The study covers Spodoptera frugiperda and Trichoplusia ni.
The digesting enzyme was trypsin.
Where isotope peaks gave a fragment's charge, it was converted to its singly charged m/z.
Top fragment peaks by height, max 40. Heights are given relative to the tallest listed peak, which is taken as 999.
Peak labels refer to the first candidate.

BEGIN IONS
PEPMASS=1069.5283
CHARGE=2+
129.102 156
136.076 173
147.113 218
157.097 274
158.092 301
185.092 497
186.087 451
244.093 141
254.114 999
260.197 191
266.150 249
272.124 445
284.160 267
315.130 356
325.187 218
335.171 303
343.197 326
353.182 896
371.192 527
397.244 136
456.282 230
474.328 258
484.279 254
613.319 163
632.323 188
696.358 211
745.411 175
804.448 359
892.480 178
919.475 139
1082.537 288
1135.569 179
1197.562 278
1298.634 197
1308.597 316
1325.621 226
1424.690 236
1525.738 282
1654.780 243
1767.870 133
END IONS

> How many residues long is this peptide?
The peptide has 19 residues.

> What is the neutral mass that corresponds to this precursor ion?
Computed: 2137.042 Da. Method: (m/z − 1.00728) × 2.

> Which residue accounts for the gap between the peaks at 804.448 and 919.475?
Peak-to-peak difference 115.027; matches aspartate (D), residue mass 115.027.

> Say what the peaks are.
y1 +K = 147.113 | y2 +L = 260.197 | y4 +TL = 474.328 | y7 +SQD = 804.448 | y8 +D = 919.475 | y9 +Y = 1082.537 | y10 +D = 1197.562 | y11 +Q = 1325.621 | y12 +V = 1424.690 | y13 +T = 1525.738 | y14 +E = 1654.780 | y15 +I = 1767.870 | b2 +SP = 185.092 | b3 +S = 272.124 | b4 +V = 371.192 | b5 +I = 484.279 | b6 +E = 613.319 | y1-H2O = 129.102 | y11-NH3 = 1308.597 | b3-H2O = 254.114 | b4-H2O = 353.182 | b7-H2O = 696.358 | a2 = 157.097 | a4 = 343.197 | a5 = 456.282 | int QD = 244.093 | int PSV-H2O = 266.150 | int PSV = 284.160 | int PSVI = 397.244 | imm(Y) = 136.076

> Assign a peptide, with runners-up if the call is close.
SPSVIETVQDYDSQDTLLK
Estimated confidence: 99%

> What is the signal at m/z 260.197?
For m/z 260.197, the assignment is y2: the last 2 residues (LK), charge 1+.

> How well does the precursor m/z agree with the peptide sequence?
The deviation from the calculated m/z of 1069.5286 is -0.3 ppm.